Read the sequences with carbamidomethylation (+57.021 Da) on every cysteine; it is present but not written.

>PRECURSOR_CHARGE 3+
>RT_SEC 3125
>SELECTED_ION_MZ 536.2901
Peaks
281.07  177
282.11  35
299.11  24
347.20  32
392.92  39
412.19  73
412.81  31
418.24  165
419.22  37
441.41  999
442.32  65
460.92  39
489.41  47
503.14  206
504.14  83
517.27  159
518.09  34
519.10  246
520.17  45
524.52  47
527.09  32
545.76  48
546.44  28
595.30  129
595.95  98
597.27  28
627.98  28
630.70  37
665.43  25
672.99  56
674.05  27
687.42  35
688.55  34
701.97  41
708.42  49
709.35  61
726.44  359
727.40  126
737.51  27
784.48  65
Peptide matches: {"QHAFLEPPGLVADGR": 0.99}
Modified residues: none
Calculated mass: 1605.8263 Da
Precursor mass error: +13.8 ppm
Bond coverage: 8 of 14
Order taken from the database: Q1-L5, D13-R15
Annotation: y9++ 441.41, b6 726.44, y4 418.24, y5 517.27, b11++ 595.30, b6 iso1 727.40, y8 784.48, b6-NH3 709.35, b9++ 489.41, b8++ 460.92, y8++ 392.92, y4 iso1 419.22, y7 687.42, y5 iso1 518.09, y3 347.20, b5 597.27

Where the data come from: Conditions of this sample: organism: Azotobacter chroococcum; strain: NCIMB 8003; material: cells. The protein sample was treated with trypsin for digestion. Spectra were acquired by CID fragmentation; the instrument was Orbitrap Fusion. The fragment scans are low resolution (about ±0.5 m/z).